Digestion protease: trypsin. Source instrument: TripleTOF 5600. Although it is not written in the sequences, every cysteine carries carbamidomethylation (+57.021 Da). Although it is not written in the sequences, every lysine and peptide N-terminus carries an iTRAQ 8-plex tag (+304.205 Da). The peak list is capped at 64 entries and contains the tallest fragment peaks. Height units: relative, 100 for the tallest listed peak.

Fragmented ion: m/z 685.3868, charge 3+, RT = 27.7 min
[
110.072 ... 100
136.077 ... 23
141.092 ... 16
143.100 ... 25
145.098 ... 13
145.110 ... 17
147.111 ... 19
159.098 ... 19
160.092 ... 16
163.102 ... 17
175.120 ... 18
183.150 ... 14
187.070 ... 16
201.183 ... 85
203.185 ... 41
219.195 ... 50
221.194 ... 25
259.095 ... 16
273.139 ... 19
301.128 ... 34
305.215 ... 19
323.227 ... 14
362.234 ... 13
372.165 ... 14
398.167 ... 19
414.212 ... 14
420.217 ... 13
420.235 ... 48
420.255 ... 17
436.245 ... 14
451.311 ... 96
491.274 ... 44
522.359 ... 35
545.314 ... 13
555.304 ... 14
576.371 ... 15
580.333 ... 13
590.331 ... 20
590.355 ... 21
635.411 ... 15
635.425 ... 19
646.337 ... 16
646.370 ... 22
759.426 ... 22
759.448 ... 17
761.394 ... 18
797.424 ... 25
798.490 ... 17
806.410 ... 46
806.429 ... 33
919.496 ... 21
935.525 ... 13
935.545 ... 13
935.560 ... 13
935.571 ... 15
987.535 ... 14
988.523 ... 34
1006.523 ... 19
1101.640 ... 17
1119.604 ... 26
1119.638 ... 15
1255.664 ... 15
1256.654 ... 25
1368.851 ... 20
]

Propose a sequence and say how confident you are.
DAVTDLSLHYLAK
Match confidence: 99%

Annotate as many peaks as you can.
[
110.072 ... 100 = H immonium
136.077 ... 23 = Y immonium
141.092 ... 16 = unassigned
143.100 ... 25 = unassigned
145.098 ... 13 = unassigned
145.110 ... 17 = unassigned
147.111 ... 19 = unassigned
159.098 ... 19 = unassigned
160.092 ... 16 = unassigned
163.102 ... 17 = unassigned
175.120 ... 18 = unassigned
183.150 ... 14 = unassigned
187.070 ... 16 = unassigned
201.183 ... 85 = unassigned
203.185 ... 41 = unassigned
219.195 ... 50 = unassigned
221.194 ... 25 = unassigned
259.095 ... 16 = unassigned
273.139 ... 19 = unassigned
301.128 ... 34 = unassigned
305.215 ... 19 = unassigned
323.227 ... 14 = unassigned
362.234 ... 13 = unassigned
372.165 ... 14 = unassigned
398.167 ... 19 = unassigned
414.212 ... 14 = internal LHY
420.217 ... 13 = unassigned
420.235 ... 48 = b1
420.255 ... 17 = unassigned
436.245 ... 14 = unassigned
451.311 ... 96 = y1
491.274 ... 44 = b2
522.359 ... 35 = y2
545.314 ... 13 = unassigned
555.304 ... 14 = unassigned
576.371 ... 15 = unassigned
580.333 ... 13 = unassigned
590.331 ... 20 = unassigned
590.355 ... 21 = b3
635.411 ... 15 = unassigned
635.425 ... 19 = y3
646.337 ... 16 = unassigned
646.370 ... 22 = unassigned
759.426 ... 22 = unassigned
759.448 ... 17 = unassigned
761.394 ... 18 = unassigned
797.424 ... 25 = unassigned
798.490 ... 17 = y4
806.410 ... 46 = unassigned
806.429 ... 33 = b5
919.496 ... 21 = b6
935.525 ... 13 = unassigned
935.545 ... 13 = unassigned
935.560 ... 13 = y5
935.571 ... 15 = unassigned
987.535 ... 14 = unassigned
988.523 ... 34 = b7-18
1006.523 ... 19 = b7
1101.640 ... 17 = unassigned
1119.604 ... 26 = b8
1119.638 ... 15 = unassigned
1255.664 ... 15 = unassigned
1256.654 ... 25 = b9
1368.851 ... 20 = unassigned
]